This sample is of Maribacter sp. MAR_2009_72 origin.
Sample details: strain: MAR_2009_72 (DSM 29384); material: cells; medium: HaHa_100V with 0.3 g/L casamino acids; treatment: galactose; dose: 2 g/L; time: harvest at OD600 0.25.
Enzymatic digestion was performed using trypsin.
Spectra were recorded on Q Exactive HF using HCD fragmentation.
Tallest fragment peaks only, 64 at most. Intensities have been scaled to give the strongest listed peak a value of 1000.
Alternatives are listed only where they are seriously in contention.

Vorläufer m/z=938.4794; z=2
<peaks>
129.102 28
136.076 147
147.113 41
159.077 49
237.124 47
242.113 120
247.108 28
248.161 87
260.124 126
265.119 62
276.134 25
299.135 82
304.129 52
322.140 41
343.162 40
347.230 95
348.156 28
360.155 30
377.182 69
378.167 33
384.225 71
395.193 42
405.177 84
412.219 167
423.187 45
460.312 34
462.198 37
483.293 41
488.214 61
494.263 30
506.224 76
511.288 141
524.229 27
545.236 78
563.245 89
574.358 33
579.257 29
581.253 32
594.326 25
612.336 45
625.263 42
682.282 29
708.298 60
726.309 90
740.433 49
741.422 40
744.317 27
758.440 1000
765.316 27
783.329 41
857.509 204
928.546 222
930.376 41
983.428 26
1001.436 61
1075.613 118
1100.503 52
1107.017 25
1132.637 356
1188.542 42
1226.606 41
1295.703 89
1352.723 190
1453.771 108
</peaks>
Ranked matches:
  TGTYTGYGFAVPSNIVTK: 99%
Calculated mass: 1874.9414 Da
Error: +1.5 ppm
Intensity explained: 82%
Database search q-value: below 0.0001
Residues whose order the peaks leave open: T1-G2, P12-S13
Peak annotations:
m/z 129.10: y(1)-H2O
m/z 136.08: imm(Y)
m/z 147.11: y(1)
m/z 159.08: b(2)
m/z 237.12: int. TY-CO
m/z 242.11: b(3)-H2O
m/z 247.11: int. TY-H2O
m/z 248.16: y(2)
m/z 260.12: b(3)
m/z 265.12: int. TY
m/z 276.13: int. GFA
m/z 299.14: int. PSN
m/z 304.13: int. GTY-H2O
m/z 322.14: int. GTY
m/z 347.23: y(3)
m/z 395.19: a(4)
m/z 405.18: b(4)-H2O
m/z 412.22: int. PSNI
m/z 423.19: b(4)
m/z 460.31: y(4)
m/z 506.22: b(5)-H2O
m/z 511.29: int. PSNIV
m/z 563.25: b(6)-H2O
m/z 574.36: y(5)
m/z 581.25: b(6)
m/z 612.34: int. PSNIVT
m/z 726.31: b(7)-H2O
m/z 740.43: y(7)-H2O
m/z 744.32: b(7)
m/z 758.44: y(7)
m/z 783.33: b(8)-H2O
m/z 857.51: y(8)
m/z 928.55: y(9)
m/z 1001.44: b(10)-H2O
m/z 1075.61: y(10)
m/z 1100.50: b(11)-H2O
m/z 1132.64: y(11)
m/z 1295.70: y(12)
m/z 1352.72: y(13)
m/z 1453.77: y(14)